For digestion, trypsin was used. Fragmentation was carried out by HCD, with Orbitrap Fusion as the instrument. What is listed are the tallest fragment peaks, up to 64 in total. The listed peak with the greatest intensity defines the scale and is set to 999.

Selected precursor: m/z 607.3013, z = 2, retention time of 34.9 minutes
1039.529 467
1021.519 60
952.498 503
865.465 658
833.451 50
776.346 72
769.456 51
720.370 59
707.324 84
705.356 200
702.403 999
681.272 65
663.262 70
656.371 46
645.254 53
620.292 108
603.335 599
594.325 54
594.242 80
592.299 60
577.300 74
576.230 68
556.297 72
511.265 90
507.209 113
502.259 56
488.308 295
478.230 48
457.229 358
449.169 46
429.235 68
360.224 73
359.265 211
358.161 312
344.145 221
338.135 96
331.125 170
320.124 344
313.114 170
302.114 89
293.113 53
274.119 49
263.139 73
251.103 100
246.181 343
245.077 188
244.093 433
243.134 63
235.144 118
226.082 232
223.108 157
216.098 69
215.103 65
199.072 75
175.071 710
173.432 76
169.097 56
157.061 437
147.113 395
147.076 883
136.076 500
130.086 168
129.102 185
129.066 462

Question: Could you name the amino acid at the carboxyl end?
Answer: Lysine [K].

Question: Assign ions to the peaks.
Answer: 147.113 y1 | 246.181 y2 | 359.265 y3 | 488.308 y4 | 603.335 y5 | 702.403 y6 | 865.465 y7 | 952.498 y8 | 1039.529 y9 | 175.071 b2 | 129.102 y1-H2O | 130.086 y1-NH3 | 1021.519 y9-H2O | 511.265 y9-H2O^2 | 157.061 b2-H2O | 244.093 b3-H2O | 331.125 b4-H2O | 147.076 a2 | 215.103 internal VD | 223.108 internal SY-CO | 235.144 internal YV-CO | 243.134 internal EL | 245.077 internal DE | 251.103 internal SY | 263.139 internal YV | 320.124 internal SSY-H2O | 338.135 internal SSY | 344.145 internal VDE | 358.161 internal DEL | 457.229 internal VDEL | 507.209 internal YVDE | 136.076 imm. Y

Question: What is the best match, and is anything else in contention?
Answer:
  SSSSYVDELVK (almost certain, 99%)

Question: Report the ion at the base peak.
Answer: At m/z 702.403 the ion is y6, which denotes the last 6 residues (VDELVK), charge 1+.

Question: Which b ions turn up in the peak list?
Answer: b2.